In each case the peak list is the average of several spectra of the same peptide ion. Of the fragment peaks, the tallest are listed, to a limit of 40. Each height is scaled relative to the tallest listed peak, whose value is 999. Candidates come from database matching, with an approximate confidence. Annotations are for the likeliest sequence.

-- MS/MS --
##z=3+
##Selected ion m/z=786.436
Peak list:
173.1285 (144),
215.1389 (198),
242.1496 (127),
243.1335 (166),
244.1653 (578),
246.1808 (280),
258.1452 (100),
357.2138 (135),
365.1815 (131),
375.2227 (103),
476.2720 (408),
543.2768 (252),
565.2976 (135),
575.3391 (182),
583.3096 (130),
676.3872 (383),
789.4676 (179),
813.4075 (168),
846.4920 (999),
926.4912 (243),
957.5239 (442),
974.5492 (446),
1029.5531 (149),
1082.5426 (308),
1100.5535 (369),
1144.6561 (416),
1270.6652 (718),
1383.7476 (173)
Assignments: 246.18 (y2) | 375.22 (y3) | 476.27 (y4) | 575.34 (y5) | 676.39 (y6) | 789.47 (y7) | 846.49 (y8) | 974.55 (y9) | 1144.66 (y11) | 243.13 (b2) | 813.41 (b7) | 926.49 (b8) | 1100.55 (b10) | 1270.67 (b12) | 1383.75 (b13) | 357.21 (y3-H2O) | 957.52 (y9-NH3) | 1082.54 (b10-H2O) | 215.14 (a2) | 242.15 (internal-IQ) | 258.15 (internal-SIG)
Peptide candidates: {"LEDVREALSSIGIQGLTVTEVK": "confident, 99%"}
Formula: C102H177N27O36; Matched intensity: 81%; Source protein: Nitrogen regulatory protein GlnK (glnK, P0AC55); Position in protein: 13-34; Residues the ladder does not order: L1-E2, D3-A7, V21-K22

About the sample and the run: Sampled organism(s): Escherichia coli. Fragmented using HCD.